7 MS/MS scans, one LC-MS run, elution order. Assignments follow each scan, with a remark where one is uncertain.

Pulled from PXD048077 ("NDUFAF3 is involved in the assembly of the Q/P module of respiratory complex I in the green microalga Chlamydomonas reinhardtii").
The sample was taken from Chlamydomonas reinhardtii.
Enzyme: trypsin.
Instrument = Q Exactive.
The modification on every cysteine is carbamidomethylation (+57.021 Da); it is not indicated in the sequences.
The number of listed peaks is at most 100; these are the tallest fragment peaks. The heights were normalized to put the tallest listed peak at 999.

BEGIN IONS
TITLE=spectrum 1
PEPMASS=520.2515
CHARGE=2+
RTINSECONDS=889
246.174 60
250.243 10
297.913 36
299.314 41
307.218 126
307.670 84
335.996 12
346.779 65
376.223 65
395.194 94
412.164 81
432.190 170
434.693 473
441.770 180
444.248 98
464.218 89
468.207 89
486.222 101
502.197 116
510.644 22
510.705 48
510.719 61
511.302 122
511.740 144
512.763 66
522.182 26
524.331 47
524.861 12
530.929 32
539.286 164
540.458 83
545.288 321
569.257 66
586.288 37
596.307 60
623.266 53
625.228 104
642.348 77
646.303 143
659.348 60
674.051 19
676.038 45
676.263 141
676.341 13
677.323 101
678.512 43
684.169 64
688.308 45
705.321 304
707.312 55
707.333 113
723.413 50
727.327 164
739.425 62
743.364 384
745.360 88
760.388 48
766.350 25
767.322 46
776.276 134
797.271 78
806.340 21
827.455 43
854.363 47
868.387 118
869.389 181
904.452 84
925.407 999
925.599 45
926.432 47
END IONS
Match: LGYCTEAPK at M+1
ID confidence: 0.99
Chemical formula: C45H71N11O15S | Theoretical neutral mass: 1037.4852 Da | Matched intensity: 35% | Observed mass: 1038.488 Da (M+1 peak)
Peak identities: 434.69 [y7++], 444.25 [y4+], 545.29 [y5+], 688.31 [y6-NH3+], 705.32 [y6+], 868.39 [y7+], 869.39 [y7+ M+1], 925.41 [y8+]

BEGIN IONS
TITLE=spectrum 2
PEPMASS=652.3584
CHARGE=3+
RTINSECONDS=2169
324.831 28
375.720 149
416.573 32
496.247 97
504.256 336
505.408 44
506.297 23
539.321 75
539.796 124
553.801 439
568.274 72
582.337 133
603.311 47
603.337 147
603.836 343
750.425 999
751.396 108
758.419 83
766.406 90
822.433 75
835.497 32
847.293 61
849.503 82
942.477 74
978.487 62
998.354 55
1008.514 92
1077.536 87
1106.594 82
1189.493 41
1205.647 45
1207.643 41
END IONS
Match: KPDVPVN(deam)AGQVVPAPPAAAR
ID confidence: 0.85
Chemical formula: C87H143N25O26 | Theoretical neutral mass: 1954.0636 Da | Matched intensity: 66% | Observed mass: 1954.053 Da
Peak identities: 375.72 [y8++], 504.26 [b10++], 553.80 [b11++], 568.27 [internal PVN(deam)AGQ], 582.34 [y6+], 603.34 [b12++], 750.43 [y8+], 751.40 [b7+], 758.42 [y16++], 822.43 [b8+], 849.50 [y9+], 1106.59 [b11+], 1205.65 [b12+]

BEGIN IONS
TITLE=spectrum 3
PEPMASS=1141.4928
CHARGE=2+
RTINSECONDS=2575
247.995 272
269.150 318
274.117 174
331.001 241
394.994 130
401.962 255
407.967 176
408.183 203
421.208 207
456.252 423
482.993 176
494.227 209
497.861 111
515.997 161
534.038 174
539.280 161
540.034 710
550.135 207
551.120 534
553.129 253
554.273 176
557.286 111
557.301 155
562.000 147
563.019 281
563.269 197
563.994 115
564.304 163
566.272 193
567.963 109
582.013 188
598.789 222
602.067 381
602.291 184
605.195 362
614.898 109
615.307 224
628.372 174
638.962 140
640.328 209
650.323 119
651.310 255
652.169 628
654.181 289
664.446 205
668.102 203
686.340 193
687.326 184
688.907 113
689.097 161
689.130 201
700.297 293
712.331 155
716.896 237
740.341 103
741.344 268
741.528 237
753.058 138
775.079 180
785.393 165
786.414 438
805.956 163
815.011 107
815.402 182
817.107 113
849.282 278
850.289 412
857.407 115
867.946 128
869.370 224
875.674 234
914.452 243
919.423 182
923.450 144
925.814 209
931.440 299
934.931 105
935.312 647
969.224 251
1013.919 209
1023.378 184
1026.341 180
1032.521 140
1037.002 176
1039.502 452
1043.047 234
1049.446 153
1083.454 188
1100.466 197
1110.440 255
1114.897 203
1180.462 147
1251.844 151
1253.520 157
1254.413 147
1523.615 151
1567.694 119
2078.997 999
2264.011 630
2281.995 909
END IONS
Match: ALAAETEVEDGPN(deam)DEGEMFTR
ID confidence: 0.60
Observed mass: 2280.971 Da
Peak identities: 456.25 [b5+], 539.28 [b6-H2O+], 554.27 [y4+], 557.29 [b6+], 686.34 [b7+], 740.34 [y6+], 785.39 [b8+], 869.37 [y7+], 914.45 [b9+], 1013.92 [y18++], 1049.45 [y19++], 1253.52 [y11+], 2282.00 [precursor+]

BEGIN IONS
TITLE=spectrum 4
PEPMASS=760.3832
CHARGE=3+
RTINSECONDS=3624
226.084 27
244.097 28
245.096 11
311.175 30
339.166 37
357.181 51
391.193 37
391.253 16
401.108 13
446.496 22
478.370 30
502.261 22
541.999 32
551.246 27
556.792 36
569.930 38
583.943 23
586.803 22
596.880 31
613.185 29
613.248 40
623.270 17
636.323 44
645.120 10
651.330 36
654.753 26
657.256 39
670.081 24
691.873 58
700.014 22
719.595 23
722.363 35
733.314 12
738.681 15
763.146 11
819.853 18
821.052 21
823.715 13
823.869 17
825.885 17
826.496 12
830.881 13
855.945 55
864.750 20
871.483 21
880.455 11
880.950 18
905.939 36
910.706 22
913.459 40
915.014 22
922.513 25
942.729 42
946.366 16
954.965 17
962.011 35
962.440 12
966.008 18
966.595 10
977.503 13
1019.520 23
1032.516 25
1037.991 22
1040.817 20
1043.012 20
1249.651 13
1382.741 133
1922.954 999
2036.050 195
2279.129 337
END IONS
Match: ENLPDAQEPLWDRAPLMQR
ID confidence: 0.90
Chemical formula: C99H155N29O31S | Theoretical neutral mass: 2278.1165 Da | Matched intensity: 62% | Observed mass: 2278.128 Da
Peak identities: 226.08 [b2-H2O+], 244.10 [b2+], 339.17 [b3-H2O+], 357.18 [b3+], 551.25 [b5-H2O+], 586.80 [y9++], 623.27 [b6-NH3+], 691.87 [y11++], 855.95 [y14++], 871.48 [y7+], 913.46 [y15++], 1382.74 [y11+], 1922.95 [y16+], 2036.05 [y17+], 2279.13 [precursor+]

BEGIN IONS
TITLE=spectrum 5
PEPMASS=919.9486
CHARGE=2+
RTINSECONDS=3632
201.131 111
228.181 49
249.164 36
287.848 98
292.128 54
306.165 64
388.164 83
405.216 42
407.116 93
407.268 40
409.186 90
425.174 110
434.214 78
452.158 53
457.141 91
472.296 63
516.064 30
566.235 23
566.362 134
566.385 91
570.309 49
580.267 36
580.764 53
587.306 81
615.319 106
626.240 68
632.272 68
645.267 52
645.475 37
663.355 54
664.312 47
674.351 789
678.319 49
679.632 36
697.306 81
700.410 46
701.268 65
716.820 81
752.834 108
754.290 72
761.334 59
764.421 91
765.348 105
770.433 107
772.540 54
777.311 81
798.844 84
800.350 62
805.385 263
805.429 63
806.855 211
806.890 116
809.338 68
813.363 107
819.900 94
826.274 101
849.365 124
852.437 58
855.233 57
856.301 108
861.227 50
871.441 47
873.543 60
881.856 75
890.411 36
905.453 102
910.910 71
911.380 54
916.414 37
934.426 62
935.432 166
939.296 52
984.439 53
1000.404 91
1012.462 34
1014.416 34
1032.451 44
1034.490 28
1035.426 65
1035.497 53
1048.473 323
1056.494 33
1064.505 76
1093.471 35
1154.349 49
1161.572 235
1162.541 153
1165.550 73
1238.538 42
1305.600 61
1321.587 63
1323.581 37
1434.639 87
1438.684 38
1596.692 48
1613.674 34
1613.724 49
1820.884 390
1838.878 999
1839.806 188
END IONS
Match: IIYQCLNEMPD(-h2o)GLYK
ID confidence: 0.50
Observed mass: 1837.883 Da
Peak identities: 388.16 [internal CLN], 452.16 [internal YQC], 674.35 [y6+], 678.32 [b5+], 716.82 [y12-NH3++], 805.39 [y7+], 806.86 [y13++], 905.45 [b7+], 916.41 [y8-H2O+], 934.43 [y8+], 1034.49 [b8+], 1048.47 [y9+], 1161.57 [y10+], 1165.55 [b9+], 1321.59 [y11+], 1838.88 [precursor+]

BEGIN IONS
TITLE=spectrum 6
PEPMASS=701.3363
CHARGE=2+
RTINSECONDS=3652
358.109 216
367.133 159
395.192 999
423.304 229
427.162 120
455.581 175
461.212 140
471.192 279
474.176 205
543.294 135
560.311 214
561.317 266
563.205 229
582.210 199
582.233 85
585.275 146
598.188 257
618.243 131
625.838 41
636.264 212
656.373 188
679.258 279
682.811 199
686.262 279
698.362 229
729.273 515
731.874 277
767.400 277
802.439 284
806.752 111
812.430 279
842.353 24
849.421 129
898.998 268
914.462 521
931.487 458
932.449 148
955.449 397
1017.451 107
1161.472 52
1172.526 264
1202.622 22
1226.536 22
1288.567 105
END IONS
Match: LD(-h2o)EMEELLTGNR
ID confidence: 0.65
Other possibilities: LDE(-h2o)MEELLTGNR, probability 0.15
These differ only in where the modification sits.
Observed mass: 1400.658 Da
Peak identities for the first candidate: 471.19 [b4+], 543.29 [y5-NH3+], 560.31 [y5+], 582.23 [b5-H2O+], 656.37 [y6-NH3+], 729.27 [b6+], 802.44 [y7+], 842.35 [b7+], 914.46 [y8-NH3+], 931.49 [y8+], 955.45 [b8+], 1288.57 [y11+]

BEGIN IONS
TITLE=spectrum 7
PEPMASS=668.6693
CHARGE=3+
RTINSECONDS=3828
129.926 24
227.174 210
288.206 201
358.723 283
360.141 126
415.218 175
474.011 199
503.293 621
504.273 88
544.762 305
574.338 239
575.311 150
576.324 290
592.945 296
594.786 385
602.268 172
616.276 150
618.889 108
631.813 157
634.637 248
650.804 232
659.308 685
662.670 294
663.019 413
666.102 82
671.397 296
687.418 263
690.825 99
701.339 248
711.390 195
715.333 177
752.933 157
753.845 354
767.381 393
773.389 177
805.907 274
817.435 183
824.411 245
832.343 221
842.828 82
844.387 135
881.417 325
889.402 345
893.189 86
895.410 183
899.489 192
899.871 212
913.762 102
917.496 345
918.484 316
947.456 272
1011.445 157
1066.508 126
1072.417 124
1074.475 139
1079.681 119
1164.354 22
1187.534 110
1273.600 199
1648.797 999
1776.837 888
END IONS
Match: LLEN(deam)GDKWETEIATN(deam)LR
ID confidence: 0.90
Chemical formula: C87H138N22O32 | Theoretical neutral mass: 2002.9848 Da | Matched intensity: 25% | Observed mass: 2002.986 Da
Peak identities: 227.17 [b2+], 288.21 [y2+], 360.14 [internal ETE], 415.22 [internal TEIA], 504.27 [y4+], 575.31 [y5+], 662.67 [precursor-H2O+++], 715.33 [b12++], 767.38 [y13++], 817.44 [y7+], 889.40 [y15++], 918.48 [y8+], 1187.53 [b10+], 1648.80 [y14+]